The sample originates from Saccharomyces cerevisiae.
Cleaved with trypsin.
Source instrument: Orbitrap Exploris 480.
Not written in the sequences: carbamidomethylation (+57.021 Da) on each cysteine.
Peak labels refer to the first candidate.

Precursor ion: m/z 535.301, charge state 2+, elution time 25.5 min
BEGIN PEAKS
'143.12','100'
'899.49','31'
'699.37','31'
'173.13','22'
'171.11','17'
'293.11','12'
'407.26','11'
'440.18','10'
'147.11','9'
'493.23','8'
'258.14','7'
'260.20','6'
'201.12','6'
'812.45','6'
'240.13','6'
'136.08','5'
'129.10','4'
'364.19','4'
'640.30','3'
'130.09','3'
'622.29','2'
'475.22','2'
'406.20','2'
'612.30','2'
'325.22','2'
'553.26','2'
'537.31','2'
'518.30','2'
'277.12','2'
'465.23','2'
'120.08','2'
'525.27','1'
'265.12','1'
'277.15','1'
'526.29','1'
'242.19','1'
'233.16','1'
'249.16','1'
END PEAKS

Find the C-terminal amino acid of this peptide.
That is lysine (K).

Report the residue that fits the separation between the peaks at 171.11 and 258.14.
They sit 87.03 apart, and that matches serine (S) (residue mass 87.03).

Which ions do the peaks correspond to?
y1 147.11, y2 260.20, y3 407.26, y5 699.37, y6 812.45, y7 899.49, b2 171.11, b3 258.14, y1-H2O 129.10, y1-NH3 130.09, y2-H2O 242.19, y4-H2O 518.30, b3-H2O 240.13, a2 143.12, internal IS-CO 173.13, internal IS 201.12, internal IY-CO 249.16, internal YE-CO 265.12, internal EF 277.12, internal IY 277.15, internal YE 293.11, internal SIY 364.19, internal IYE 406.20, internal YEF 440.18, internal SIYE 493.23, internal IYEF 553.26, immonium F 120.08, immonium Y 136.08

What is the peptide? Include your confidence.
GISIYEFLK
ID confidence: near certain, 99%
Alternatives: n/a

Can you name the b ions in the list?
b2 and b3.